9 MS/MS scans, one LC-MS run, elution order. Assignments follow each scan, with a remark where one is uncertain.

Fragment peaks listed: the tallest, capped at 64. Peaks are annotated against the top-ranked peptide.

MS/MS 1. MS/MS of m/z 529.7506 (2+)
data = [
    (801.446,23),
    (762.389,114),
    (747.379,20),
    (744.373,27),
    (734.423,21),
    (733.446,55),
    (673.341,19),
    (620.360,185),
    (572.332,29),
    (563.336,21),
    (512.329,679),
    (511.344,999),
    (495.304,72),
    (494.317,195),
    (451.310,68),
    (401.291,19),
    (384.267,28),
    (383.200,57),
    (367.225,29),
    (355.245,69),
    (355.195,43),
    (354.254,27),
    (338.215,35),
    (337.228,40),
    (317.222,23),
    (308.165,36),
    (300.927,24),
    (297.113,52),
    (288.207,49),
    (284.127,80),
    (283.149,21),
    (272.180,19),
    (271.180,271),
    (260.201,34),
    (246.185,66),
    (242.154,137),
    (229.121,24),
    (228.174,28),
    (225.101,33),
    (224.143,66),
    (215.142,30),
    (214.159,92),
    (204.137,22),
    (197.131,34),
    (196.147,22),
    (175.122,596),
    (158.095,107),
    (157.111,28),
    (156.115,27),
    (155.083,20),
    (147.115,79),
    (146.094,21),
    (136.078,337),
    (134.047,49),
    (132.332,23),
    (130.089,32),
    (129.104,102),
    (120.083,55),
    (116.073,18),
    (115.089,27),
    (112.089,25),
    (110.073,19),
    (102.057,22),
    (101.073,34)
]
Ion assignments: no assignments
Best candidate: none found
Precursor neutral mass: 1057.487 Da

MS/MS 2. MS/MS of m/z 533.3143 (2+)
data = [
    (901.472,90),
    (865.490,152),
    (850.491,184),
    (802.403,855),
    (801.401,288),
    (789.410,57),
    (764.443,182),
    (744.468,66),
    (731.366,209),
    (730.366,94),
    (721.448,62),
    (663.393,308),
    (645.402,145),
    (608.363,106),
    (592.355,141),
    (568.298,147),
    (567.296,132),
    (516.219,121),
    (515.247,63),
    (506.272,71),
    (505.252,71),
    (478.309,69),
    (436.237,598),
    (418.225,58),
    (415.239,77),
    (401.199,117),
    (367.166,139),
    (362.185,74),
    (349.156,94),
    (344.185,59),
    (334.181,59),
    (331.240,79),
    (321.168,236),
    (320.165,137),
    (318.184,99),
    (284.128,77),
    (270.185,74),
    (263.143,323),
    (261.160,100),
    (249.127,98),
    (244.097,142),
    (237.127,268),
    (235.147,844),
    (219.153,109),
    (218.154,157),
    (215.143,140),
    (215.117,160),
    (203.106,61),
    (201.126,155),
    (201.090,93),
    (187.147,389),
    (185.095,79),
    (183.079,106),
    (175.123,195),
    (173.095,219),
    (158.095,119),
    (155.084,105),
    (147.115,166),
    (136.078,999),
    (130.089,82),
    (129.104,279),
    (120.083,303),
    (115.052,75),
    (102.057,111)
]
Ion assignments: 175.123 -> y_1; 608.363 -> y_5; 721.448 -> y_6; 850.491 -> y_7; 215.143 -> b_2; 344.185 -> b_3; 158.095 -> y_1-NH3; 187.147 -> a_2; 102.057 -> immonium E; 120.083 -> immonium F
Best candidate: TIEITGFKR as its M+1 isotope
Assignment confidence: 0.45
Next best: -
Precursor neutral mass: 1064.614 Da (M+1 peak)

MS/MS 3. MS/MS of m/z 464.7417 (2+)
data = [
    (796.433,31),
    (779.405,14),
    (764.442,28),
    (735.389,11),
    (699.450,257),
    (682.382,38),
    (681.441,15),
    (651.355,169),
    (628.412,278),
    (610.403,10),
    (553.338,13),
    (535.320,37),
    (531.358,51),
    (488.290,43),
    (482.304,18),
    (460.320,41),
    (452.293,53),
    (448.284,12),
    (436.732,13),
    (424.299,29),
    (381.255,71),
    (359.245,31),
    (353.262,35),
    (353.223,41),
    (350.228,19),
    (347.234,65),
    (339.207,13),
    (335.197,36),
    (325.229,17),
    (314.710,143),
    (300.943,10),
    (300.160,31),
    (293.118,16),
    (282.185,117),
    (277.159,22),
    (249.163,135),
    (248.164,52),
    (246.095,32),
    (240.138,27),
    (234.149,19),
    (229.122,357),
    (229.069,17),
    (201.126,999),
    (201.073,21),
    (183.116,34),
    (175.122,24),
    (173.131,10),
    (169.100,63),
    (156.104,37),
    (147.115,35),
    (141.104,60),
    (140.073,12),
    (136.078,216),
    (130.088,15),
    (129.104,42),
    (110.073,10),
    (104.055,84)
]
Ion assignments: 147.115 -> y_1; 234.149 -> y_2; 335.197 -> y_3; 448.284 -> y_4; 535.320 -> y_5; 682.382 -> y_6; 796.433 -> y_7; 246.095 -> b_2; 129.104 -> y_1-H2O; 130.088 -> y_1-NH3; 779.405 -> y_7-NH3; 229.069 -> b_2-NH3; 104.055 -> immonium M
Best candidate: MNFSITSK as its M+1 isotope
Assignment confidence: 0.90
Next best: -
Intensity explained: 10%
Precursor neutral mass: 927.469 Da (M+1 peak)

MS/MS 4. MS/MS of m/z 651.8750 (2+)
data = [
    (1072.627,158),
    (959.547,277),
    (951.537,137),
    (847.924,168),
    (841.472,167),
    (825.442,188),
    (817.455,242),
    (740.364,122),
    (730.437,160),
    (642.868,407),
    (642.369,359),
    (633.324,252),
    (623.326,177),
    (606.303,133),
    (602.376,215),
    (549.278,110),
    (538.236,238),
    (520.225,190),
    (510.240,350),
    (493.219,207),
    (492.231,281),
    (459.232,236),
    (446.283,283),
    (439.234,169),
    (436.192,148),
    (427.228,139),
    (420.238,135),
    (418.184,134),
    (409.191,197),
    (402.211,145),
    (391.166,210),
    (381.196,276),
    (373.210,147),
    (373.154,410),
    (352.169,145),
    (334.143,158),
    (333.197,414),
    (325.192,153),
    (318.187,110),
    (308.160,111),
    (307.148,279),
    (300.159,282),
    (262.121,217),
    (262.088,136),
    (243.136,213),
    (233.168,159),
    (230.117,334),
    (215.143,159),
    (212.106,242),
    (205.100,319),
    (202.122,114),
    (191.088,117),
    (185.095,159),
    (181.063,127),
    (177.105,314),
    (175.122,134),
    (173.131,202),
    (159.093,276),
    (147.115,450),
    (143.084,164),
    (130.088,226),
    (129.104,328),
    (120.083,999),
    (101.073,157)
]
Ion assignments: 147.115 -> y_1; 333.197 -> y_2; 446.283 -> y_3; 602.376 -> y_5; 730.437 -> y_6; 959.547 -> y_8; 1072.627 -> y_9; 230.117 -> b_2; 129.104 -> y_1-H2O; 130.088 -> y_1-NH3; 841.472 -> y_7-NH3; 212.106 -> b_2-H2O; 325.192 -> b_3-H2O; 427.228 -> b_4-NH3; 740.364 -> b_7-NH3; 951.537 -> b_9-H2O; 101.073 -> a_1; 202.122 -> a_2; 642.369 -> precursor-H2O^2; 159.093 -> immonium W; 642.868 -> precursor-H2O^2+i
Best candidate: QTLTQQGVLWK as its M+1 isotope
Assignment confidence: 0.99
Next best: -
Intensity explained: 36%
Precursor neutral mass: 1301.735 Da (M+1 peak)

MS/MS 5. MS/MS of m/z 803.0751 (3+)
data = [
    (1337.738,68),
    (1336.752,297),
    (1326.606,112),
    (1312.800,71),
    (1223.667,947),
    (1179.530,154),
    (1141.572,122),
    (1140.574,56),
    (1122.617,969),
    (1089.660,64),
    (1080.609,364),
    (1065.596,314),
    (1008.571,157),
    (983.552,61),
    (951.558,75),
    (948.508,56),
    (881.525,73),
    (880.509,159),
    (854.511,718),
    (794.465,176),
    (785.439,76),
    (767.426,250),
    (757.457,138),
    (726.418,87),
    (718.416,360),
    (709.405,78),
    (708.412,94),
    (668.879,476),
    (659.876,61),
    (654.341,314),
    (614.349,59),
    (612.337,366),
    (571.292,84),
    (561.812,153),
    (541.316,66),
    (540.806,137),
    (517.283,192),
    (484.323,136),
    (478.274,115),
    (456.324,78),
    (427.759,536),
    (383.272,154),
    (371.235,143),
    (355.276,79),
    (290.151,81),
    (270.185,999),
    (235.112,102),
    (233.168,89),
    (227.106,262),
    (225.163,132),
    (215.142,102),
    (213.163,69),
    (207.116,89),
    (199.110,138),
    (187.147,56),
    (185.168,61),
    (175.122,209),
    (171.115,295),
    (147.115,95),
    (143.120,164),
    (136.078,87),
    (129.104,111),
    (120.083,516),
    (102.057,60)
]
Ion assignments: 147.115 -> y_1; 757.457 -> y_7; 854.511 -> y_8; 427.759 -> y_8^2; 983.552 -> y_9; 1080.609 -> y_10; 540.806 -> y_10^2; 614.349 -> y_11^2; 1179.530 -> b_10; 1326.606 -> b_11; 129.104 -> y_1-H2O; 233.168 -> a_2; 102.057 -> immonium E; 120.083 -> immonium F
Best candidate: LFKDSNEDTEFPEPPSVDVIK as its M+1 isotope
Assignment confidence: 0.90
Next best: -
Intensity explained: 24%
Precursor neutral mass: 2406.203 Da (M+1 peak)

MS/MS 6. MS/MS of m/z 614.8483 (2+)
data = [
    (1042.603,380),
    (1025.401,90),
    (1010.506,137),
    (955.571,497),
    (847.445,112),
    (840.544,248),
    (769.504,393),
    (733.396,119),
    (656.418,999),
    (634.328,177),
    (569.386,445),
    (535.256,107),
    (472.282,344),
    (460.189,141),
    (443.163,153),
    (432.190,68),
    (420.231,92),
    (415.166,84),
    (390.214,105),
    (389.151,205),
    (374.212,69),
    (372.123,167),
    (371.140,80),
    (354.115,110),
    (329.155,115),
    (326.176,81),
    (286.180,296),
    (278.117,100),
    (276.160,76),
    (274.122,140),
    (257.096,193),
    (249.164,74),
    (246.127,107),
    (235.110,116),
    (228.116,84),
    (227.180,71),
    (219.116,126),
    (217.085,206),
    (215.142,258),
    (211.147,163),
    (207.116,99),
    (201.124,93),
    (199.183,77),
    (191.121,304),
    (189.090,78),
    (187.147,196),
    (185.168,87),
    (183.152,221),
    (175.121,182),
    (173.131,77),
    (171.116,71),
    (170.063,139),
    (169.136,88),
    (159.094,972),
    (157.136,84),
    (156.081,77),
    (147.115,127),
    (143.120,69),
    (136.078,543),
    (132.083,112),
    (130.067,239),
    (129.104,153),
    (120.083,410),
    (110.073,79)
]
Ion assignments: 175.121 -> y_1; 569.386 -> y_5; 656.418 -> y_6; 769.504 -> y_7; 840.544 -> y_8; 955.571 -> y_9; 1042.603 -> y_10; 274.122 -> b_2; 389.151 -> b_3; 460.189 -> b_4; 371.140 -> b_3-H2O; 246.127 -> a_2; 432.190 -> a_4; 159.094 -> immonium W
Best candidate: WSDAISPALLR
Assignment confidence: 0.99
Next best: -
Error: +17.0 ppm
Intensity explained: 40%
Precursor neutral mass: 1227.682 Da

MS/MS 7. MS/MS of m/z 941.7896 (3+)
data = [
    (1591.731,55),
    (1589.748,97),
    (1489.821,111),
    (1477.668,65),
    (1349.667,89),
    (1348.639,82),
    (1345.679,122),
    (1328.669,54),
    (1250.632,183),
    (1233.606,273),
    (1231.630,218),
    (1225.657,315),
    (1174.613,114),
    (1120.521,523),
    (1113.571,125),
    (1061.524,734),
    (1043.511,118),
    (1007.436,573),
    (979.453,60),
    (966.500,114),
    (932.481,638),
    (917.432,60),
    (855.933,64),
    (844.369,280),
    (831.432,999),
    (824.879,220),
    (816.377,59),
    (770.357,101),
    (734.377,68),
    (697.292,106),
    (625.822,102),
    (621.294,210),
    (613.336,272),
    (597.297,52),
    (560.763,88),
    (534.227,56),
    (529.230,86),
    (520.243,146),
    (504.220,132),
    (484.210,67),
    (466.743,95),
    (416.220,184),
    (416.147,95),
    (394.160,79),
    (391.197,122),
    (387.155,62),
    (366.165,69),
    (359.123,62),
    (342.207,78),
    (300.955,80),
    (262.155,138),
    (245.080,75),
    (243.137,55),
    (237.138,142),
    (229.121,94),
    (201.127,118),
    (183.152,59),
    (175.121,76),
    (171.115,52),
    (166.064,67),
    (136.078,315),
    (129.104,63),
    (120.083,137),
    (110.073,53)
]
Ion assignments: 175.121 -> y_1; 262.155 -> y_2; 391.197 -> y_3; 520.243 -> y_4; 621.294 -> y_5; 734.377 -> y_6; 831.432 -> y_7; 416.220 -> y_7^2; 932.481 -> y_8; 466.743 -> y_8^2; 1061.524 -> y_9; 1174.613 -> y_10; 1231.630 -> y_11; 1345.679 -> y_12; 1589.748 -> y_14; 237.138 -> b_2; 844.369 -> b_8; 1007.436 -> b_9; 504.220 -> b_9^2; 1120.521 -> b_10; 560.763 -> b_10^2; 1233.606 -> b_11; 1348.639 -> b_12; 1477.668 -> b_13; 1591.731 -> b_14; 824.879 -> b_15^2; 1043.511 -> y_9-H2O; 816.377 -> a_8; 171.115 -> int. GL; 201.127 -> int. ID-CO; 229.121 -> int. ID; 243.137 -> int. LE; 245.080 -> int. DE; 342.207 -> int. IID; 359.123 -> int. DEN; 416.147 -> int. DENG; 110.073 -> immonium H; 120.083 -> immonium F; 136.078 -> immonium Y
Best candidate: VHGSSNDFYIIDENGLETPLTEESR as its M+1 isotope
Assignment confidence: 0.99
Next best: -
Intensity explained: 76%
Precursor neutral mass: 2822.347 Da (M+1 peak)

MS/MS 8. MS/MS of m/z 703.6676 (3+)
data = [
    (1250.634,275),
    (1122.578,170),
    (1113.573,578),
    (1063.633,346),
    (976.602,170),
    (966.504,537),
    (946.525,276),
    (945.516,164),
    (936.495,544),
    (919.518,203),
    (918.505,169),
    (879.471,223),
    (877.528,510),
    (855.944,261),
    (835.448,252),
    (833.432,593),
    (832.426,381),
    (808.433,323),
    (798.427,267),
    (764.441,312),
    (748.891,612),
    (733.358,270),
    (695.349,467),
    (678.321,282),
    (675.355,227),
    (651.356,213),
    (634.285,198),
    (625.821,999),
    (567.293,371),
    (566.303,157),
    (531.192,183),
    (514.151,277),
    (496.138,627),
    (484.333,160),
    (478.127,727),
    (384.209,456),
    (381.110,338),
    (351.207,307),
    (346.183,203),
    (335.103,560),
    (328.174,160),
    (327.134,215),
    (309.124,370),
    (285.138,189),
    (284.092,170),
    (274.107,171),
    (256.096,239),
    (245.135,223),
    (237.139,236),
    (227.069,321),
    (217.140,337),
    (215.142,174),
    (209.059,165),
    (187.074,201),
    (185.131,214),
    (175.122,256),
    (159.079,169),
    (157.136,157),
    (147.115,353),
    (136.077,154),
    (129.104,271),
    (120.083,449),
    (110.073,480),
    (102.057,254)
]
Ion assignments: 147.115 -> y_1; 351.207 -> y_3; 695.349 -> y_6; 808.433 -> y_7; 879.471 -> y_8; 966.504 -> y_9; 1113.573 -> y_10; 1250.634 -> y_11; 625.821 -> y_11^2; 675.355 -> y_12^2; 748.891 -> y_13^2; 798.427 -> y_14^2; 855.944 -> y_15^2; 227.069 -> b_2; 284.092 -> b_3; 514.151 -> b_5; 129.104 -> y_1-H2O; 678.321 -> y_6-NH3; 209.059 -> b_2-H2O; 381.110 -> b_4-H2O; 496.138 -> b_5-H2O; 102.057 -> a_1; 256.096 -> a_3; 157.136 -> int. AI-CO; 159.079 -> int. SA; 185.131 -> int. AI; 187.074 -> int. EG; 237.139 -> int. VH; 274.107 -> int. SEG; 285.138 -> int. HF; 384.209 -> int. FVH; 110.073 -> immonium H; 120.083 -> immonium F
Best candidate: EN[Ammonia-loss]GDDVFVHFSAIQSEGFK
Assignment confidence: 0.75
Next best: -
Precursor neutral mass: 2107.981 Da

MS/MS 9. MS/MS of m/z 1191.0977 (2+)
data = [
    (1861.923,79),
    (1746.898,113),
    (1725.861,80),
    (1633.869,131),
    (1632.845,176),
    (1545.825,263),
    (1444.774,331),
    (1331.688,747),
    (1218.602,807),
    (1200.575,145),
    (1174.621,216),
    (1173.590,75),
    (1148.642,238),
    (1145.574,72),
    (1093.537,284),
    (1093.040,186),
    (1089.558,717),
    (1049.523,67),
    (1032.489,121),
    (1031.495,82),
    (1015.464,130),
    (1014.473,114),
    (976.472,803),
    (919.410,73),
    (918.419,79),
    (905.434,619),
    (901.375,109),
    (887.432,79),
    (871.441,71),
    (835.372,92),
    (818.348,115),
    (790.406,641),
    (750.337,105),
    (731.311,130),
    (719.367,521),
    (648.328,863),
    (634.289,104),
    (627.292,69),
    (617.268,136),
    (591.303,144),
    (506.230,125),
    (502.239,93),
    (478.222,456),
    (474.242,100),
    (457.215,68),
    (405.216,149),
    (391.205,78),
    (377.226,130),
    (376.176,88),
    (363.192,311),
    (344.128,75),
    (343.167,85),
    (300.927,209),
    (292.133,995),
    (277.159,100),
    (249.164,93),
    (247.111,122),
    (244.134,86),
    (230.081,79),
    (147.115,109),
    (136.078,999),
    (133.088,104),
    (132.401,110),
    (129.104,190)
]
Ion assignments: 147.115 -> y_1; 363.192 -> y_3; 478.222 -> y_4; 591.303 -> y_5; 648.328 -> y_6; 719.367 -> y_7; 790.406 -> y_8; 905.434 -> y_9; 976.472 -> y_10; 1089.558 -> y_11; 1218.602 -> y_12; 1331.688 -> y_13; 1444.774 -> y_14; 1545.825 -> y_15; 1632.845 -> y_16; 1746.898 -> y_17; 1861.923 -> y_18; 292.133 -> b_3; 405.216 -> b_4; 634.289 -> b_6; 835.372 -> b_8; 129.104 -> y_1-H2O; 502.239 -> b_5-NH3; 617.268 -> b_6-NH3; 731.311 -> b_7-NH3; 818.348 -> b_8-NH3; 1031.495 -> b_10-H2O; 1145.574 -> b_11-NH3; 377.226 -> a_4; 230.081 -> int. ND; 249.164 -> int. YL-CO; 277.159 -> int. YL; 343.167 -> int. LND; 344.128 -> int. NDN; 391.205 -> int. YLN; 506.230 -> int. YLND; 136.078 -> immonium Y
Best candidate: GAYLNDNSTLLELADAAGLDSEK as its M+1 isotope
Assignment confidence: 0.99
Next best: -
Intensity explained: 78%
Precursor neutral mass: 2380.181 Da (M+1 peak)

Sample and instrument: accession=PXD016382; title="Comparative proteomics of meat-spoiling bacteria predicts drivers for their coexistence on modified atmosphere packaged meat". Recorded for this sample: material: bacterial cells; medium: meat simulation medium; time: exponential growth phase. The digesting enzyme was trypsin. Instrument used: Q Exactive HF-X. Fragmentation used: HCD.